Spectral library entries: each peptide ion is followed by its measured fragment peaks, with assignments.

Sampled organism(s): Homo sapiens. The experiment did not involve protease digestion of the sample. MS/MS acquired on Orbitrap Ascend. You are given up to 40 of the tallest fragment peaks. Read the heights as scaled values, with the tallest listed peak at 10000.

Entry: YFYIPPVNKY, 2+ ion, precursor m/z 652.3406
> 119.049 : 127
> 120.081 : 504 [F immonium]
> 135.036 : 129
> 136.076 : 1376 [Y immonium]
> 173.129 : 174
> 184.073 : 363
> 216.098 : 102
> 226.119 : 118
> 243.145 : 114 [int(NK)]
> 249.160 : 448
> 283.144 : 3184 [a(2)]
> 293.113 : 179
> 294.181 : 129 [int(PPV)]
> 311.139 : 2737 [b(2)]
> 341.018 : 256
> 355.070 : 118
> 359.028 : 173
> 408.224 : 136 [int(PPVN)]
> 424.219 : 276 [y(3)]
> 429.089 : 191
> 429.181 : 398
> 439.267 : 133 [int(PVNK)]
> 459.265 : 104
> 474.202 : 2100 [b(3)]
> 487.258 : 166
> 536.320 : 1001 [int(PPVNK)]
> 559.290 : 141
> 620.343 : 408 [y(5)]
> 634.773 : 137
> 700.371 : 204 [y(6)-NH3]
> 711.135 : 231
> 711.542 : 101
> 717.393 : 10000 [y(6)]
> 719.050 : 237
> 830.479 : 958 [y(7)]
> 859.171 : 446
> 931.449 : 222
> 993.541 : 1335 [y(8)]
> 1140.603 : 155 [y(9)]
Reliability: 0.99

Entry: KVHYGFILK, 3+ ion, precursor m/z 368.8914
> 110.071 : 2835 [H immonium]
> 116.071 : 1411
> 120.081 : 6016 [F immonium]
> 129.102 : 6921 [y(1)-H2O]
> 130.086 : 3369 [y(1)-NH3]
> 136.076 : 4543 [Y immonium]
> 143.082 : 1566
> 147.113 : 1795 [y(1)]
> 149.045 : 10000
> 173.129 : 1160
> 187.144 : 4256 [y(3)++]
> 195.114 : 1191
> 237.135 : 1554
> 242.187 : 1163 [y(2)-H2O]
> 254.161 : 6227
> 260.198 : 1475 [y(2)]
> 261.157 : 1076
> 281.051 : 7707
> 284.161 : 1058
> 299.061 : 1749
> 310.163 : 3552
> 327.079 : 4752
> 333.133 : 2116
> 333.171 : 1428
> 348.203 : 1112 [b(3)-NH3]
> 351.142 : 2948
> 365.231 : 1045 [b(3)]
> 367.192 : 1287
> 417.715 : 1810
> 431.712 : 2918
> 474.258 : 1298
> 502.335 : 1347 [y(4)-H2O]
> 522.307 : 1921
> 577.370 : 2109 [y(5)]
> 587.352 : 1240
> 687.363 : 1599
> 715.357 : 1608 [b(6)-NH3]
> 732.382 : 1143 [b(6)]
> 803.494 : 2822
> 1087.629 : 2348
Reliability: 0.99

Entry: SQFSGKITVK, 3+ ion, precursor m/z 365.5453
> 110.071 : 893
> 116.071 : 984
> 120.081 : 9761 [F immonium]
> 129.102 : 8496 [y(1)-H2O]
> 130.086 : 3472 [y(1)-NH3]
> 136.076 : 2284
> 138.055 : 3506
> 147.113 : 3447 [y(1)]
> 164.035 : 875
> 166.123 : 1687
> 168.066 : 790
> 173.129 : 1523
> 175.119 : 1013
> 181.061 : 1951
> 186.123 : 1489 [int(GK)]
> 207.113 : 3235 [int(FS-CO)]
> 216.098 : 3037 [b(2)]
> 225.111 : 1643
> 226.156 : 1521
> 231.113 : 1475
> 235.108 : 823 [int(FS)]
> 246.181 : 1602 [y(2)]
> 264.100 : 995
> 273.156 : 795 [int(SGK)]
> 273.643 : 1235
> 322.142 : 1978
> 323.176 : 1055
> 344.190 : 1615
> 347.230 : 2783 [y(3)]
> 431.262 : 766 [y(8)-H2O++]
> 454.269 : 4688
> 460.315 : 2410 [y(4)]
> 495.291 : 1188 [y(9)-H2O++]
> 504.792 : 3611
> 586.359 : 1138
> 645.431 : 5078 [y(6)]
> 731.257 : 4253
> 732.462 : 10000 [y(7)]
> 879.532 : 3535 [y(8)]
> 990.564 : 5586 [y(9)-NH3]
Reliability: 0.99